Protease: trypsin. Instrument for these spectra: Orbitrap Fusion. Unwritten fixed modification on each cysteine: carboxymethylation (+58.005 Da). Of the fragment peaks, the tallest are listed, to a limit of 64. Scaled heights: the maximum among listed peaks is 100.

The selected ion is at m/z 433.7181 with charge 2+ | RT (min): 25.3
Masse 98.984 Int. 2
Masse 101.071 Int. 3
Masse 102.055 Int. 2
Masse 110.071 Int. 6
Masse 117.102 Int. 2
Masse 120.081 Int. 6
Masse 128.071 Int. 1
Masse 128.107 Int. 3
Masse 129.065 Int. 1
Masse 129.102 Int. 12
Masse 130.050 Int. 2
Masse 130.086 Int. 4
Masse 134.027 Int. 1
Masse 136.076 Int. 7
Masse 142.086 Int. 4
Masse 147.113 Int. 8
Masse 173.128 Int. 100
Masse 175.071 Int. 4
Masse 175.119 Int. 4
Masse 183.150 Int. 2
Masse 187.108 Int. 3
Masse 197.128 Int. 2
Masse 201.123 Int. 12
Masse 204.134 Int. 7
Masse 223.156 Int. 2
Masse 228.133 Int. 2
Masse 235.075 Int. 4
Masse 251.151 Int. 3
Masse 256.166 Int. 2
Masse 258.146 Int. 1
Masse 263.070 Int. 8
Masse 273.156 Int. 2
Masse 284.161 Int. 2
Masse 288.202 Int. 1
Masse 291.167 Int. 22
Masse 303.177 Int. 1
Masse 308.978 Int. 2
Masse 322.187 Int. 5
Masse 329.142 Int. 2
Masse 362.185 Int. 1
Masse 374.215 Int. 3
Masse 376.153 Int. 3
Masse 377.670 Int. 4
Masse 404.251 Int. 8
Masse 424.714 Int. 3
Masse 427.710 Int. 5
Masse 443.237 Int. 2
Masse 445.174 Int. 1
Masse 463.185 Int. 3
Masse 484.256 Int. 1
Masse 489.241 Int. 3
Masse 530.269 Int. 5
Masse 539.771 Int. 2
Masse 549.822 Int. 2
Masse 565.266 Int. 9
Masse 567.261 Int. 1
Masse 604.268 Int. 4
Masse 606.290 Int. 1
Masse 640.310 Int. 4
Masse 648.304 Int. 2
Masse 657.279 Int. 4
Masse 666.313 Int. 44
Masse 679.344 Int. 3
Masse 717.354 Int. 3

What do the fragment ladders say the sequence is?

Precursor (2+) at m/z 433.7181: neutral mass 865.422 Da.

In the y series, reading runs from the C-terminus and begins at water plus a proton (19.018):
y1 147.113: +128.095 = K
y2 204.134: +57.021 = G
y3 291.167: +87.033 = S
y4 404.251: +113.084 = L/I
y5 565.266: +161.015 = C(+58.01)
y6 666.313: +101.047 = T
From the last y ion to the intact peptide (MH+): 200.12 = a gap consistent with L/I + S, or T + V

b ions: N-terminus first, starting mass one proton (1.007):
b2 201.123: +200.116 = a gap consistent with L/I + S, or T + V
b4 463.185: +262.062 = a gap consistent with C(+58.01) + T, or D + M(+15.99), or M + M

Combined: <200.116>TCLSGK. These steps give only the mass of each gap. Each L may be isoleucine.

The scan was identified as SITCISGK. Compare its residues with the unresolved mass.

Gap 200.116 -> SI (200.116)
Peptide mass: 865.422 Da (calculated).

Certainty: 99%
Fragment annotation:
147.113,y1
204.134,y2
291.167,y3
404.251,y4
565.266,y5
666.313,y6
201.123,b2
463.185,b4
129.102,y1-H2O
130.086,y1-NH3
187.108,y2-NH3
273.156,y3-H2O
648.304,y6-H2O
284.161,b3-H2O
445.174,b4-H2O
173.128,a2
424.714,precursor-H2O^2
235.075,internal TC-CO
258.146,internal ISG
263.070,internal TC
376.153,internal ITC
489.241,internal ITCI